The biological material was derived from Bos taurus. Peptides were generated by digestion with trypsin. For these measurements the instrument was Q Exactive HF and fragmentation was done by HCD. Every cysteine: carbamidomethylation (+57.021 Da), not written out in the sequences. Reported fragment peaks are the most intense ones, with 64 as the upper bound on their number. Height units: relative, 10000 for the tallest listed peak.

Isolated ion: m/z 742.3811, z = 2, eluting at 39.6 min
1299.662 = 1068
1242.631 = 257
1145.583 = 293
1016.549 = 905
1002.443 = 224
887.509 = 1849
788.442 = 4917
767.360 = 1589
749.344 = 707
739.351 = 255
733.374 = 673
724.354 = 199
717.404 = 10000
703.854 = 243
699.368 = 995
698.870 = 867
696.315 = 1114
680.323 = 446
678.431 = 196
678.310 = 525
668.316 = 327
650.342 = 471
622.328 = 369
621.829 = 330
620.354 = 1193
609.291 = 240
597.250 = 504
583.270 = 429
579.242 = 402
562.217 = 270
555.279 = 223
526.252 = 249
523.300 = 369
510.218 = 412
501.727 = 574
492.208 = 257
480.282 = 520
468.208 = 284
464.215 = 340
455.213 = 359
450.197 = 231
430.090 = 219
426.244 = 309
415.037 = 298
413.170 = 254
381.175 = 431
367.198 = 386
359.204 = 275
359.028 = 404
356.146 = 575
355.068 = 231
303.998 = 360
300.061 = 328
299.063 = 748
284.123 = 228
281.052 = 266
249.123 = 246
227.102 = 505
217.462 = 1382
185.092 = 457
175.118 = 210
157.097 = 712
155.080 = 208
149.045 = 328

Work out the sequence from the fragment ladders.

For the precursor at m/z 742.3811 in charge state 2+, the neutral mass is 1482.748 Da.

In the y series, reading runs from the C-terminus and begins at water plus a proton (19.018):
y1 175.118: +156.100 = R
y? 426.244: +251.126 = residues left unassigned
y? 523.300: +97.056 = P
y? 620.354: +97.054 = P
y? 717.404: +97.050 = P
y? 788.442: +71.038 = A
y? 887.509: +99.067 = V
y? 1016.549: +129.040 = E
y? 1145.583: +129.034 = E
y? 1242.631: +97.048 = P
y? 1299.662: +57.031 = G
Intact peptide (MH+) less the final y ion: 184.09 = a gap that may be P + S (this step gives no order)

The b-ion series, read from the N-terminus, with a start of 1.007 (one proton):
b2 185.092: +184.085 = a gap that may be P + S (this step gives no order)
b? 468.208: +283.116 = a gap that may be P + W (this step gives no order)
b? 597.250: +129.042 = E
b? 696.315: +99.065 = V
b? 767.360: +71.045 = A

The steps fix [gap 184.085]GPEEVAPPP[gap 251.126]R, where a mass stands for residues that they leave open.

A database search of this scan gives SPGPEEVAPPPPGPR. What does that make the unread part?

184.085: SP, 184.085 by calculation
251.126: PGP, 251.127 by calculation
Total: 1482.747 Da calculated, 1482.748 Da from the precursor.

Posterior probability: 99%
Ions assigned:
internal PG: 155.080
a2: 157.097
y1: 175.118
b2: 185.092
internal PE: 227.102
internal GPE: 284.123
internal PEE: 356.146
y7++: 359.204
internal PGPE: 381.175
y4: 426.244
b5-H2O: 450.197
internal PEEV: 455.213
b5: 468.208
internal PGPEE: 510.218
y5: 523.300
internal PEEVA: 526.252
b6-H2O: 579.242
b6: 597.250
internal PGPEEV: 609.291
y6: 620.354
y12++: 621.829
y12++ M+1: 622.328
y13++: 650.342
b7-H2O: 678.310
b7: 696.315
y14++: 698.870
y14++ M+1: 699.368
y7: 717.404
parent-H2O++: 733.374
b8-H2O: 749.344
b8: 767.360
y8: 788.442
y9: 887.509
y10: 1016.549
y11: 1145.583
y12: 1242.631
y13: 1299.662